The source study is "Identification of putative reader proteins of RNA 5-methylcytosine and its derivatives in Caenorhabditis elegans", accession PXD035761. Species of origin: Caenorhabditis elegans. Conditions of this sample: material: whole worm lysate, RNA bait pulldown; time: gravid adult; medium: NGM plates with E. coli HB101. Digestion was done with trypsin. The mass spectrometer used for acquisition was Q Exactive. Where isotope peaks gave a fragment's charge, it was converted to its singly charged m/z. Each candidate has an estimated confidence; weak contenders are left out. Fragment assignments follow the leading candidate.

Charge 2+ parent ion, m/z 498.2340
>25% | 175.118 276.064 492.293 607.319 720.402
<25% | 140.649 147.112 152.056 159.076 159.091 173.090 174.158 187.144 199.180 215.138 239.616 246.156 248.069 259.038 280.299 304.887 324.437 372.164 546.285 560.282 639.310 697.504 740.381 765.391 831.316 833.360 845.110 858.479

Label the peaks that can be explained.
175.118 = y1 | 246.156 = y2 | 492.293 = y4 | 607.319 = y5 | 720.402 = y6 | 276.064 = b2 | 248.069 = a2

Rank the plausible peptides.
DC[Carbamidomethyl]IDFVAR, probability 98%

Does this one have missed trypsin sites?
The peptide contains none.

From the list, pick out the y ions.
y1, y2, y4, y5 and y6.

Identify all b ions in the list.
b2.

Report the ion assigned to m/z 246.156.
Ion: y2. m/z: 246.156. Corresponds to the last 2 residues (AR), charge 1+.